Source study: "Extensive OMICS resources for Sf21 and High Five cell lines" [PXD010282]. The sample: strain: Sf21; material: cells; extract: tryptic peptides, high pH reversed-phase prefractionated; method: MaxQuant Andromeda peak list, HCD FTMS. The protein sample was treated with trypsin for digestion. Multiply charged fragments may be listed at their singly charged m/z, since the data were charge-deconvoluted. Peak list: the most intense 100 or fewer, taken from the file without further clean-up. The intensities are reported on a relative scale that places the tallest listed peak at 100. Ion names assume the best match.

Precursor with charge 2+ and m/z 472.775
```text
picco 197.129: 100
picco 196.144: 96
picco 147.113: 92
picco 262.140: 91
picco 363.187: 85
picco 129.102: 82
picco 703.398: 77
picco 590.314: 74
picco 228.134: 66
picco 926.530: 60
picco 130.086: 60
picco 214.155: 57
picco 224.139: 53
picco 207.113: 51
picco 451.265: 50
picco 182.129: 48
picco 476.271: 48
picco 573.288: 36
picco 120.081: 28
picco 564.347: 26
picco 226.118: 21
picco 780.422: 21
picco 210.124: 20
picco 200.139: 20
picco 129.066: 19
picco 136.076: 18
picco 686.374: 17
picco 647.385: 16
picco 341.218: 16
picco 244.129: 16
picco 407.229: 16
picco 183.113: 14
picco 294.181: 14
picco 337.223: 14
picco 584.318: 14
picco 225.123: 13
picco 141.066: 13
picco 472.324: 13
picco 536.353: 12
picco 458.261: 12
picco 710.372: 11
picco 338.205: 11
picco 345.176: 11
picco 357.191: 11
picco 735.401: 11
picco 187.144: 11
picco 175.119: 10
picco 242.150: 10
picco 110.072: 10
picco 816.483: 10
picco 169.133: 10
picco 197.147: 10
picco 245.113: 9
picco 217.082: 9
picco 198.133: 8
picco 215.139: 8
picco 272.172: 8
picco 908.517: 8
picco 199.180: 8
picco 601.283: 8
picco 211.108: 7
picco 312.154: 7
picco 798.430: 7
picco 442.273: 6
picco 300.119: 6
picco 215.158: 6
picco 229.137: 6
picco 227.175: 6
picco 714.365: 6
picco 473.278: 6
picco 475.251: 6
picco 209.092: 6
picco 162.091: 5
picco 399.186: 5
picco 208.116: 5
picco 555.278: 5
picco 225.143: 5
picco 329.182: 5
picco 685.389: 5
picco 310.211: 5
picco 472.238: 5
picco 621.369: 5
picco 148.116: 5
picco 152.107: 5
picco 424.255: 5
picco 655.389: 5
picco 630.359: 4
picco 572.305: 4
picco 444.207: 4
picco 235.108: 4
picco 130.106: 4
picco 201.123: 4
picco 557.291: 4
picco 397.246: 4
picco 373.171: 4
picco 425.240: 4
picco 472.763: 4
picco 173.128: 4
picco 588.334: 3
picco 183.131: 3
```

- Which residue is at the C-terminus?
  The residue is lysine (K).

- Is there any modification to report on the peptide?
  No.

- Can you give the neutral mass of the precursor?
  Take the m/z, subtract 1.00728, multiply what remains by 2, and you get 943.535 Da.

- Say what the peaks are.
  147.11  y1 +K
262.14  y2 +D
363.19  y3 +T
476.27  y4 +L
590.31  y5 +N
703.40  y6 +L
816.48  y7 +L
242.15  b2 +QL
798.43  b7
129.10  y1-H2O
130.09  y1-NH3
244.13  y2-H2O
245.11  y2-NH3
345.18  y3-H2O
458.26  y4-H2O
572.31  y5-H2O
573.29  y5-NH3
685.39  y6-H2O
686.37  y6-NH3
224.14  b2-H2O
225.12  b2-NH3
337.22  b3-H2O
338.21  b3-NH3
451.27  b4-H2O
564.35  b5-H2O
780.42  b7-H2O
214.16  a2
187.14  internal LT-CO
197.13  internal LT-H2O
199.18  internal LL-CO
200.14  internal LN-CO
215.14  internal LT
217.08  internal TD
227.18  internal LL
228.13  internal LN
329.18  internal NLT
341.22  internal LLN
444.21  internal NLTD
130.11  y1-H2O isotope
148.12  y1 isotope
198.13  internal LT-H2O isotope
215.16  a2 isotope
225.14  b2-H2O isotope
229.14  internal LN isotope

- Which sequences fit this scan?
  QLLNLTDK
Reliability: 0.99

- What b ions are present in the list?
  b2 and b7.

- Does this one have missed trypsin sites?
  The peptide contains none.

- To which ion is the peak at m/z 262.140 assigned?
  It is y2 at m/z 262.140: the last 2 residues (DK), charge 1+.

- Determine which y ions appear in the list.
  y1, y2, y3, y4, y5, y6 and y7.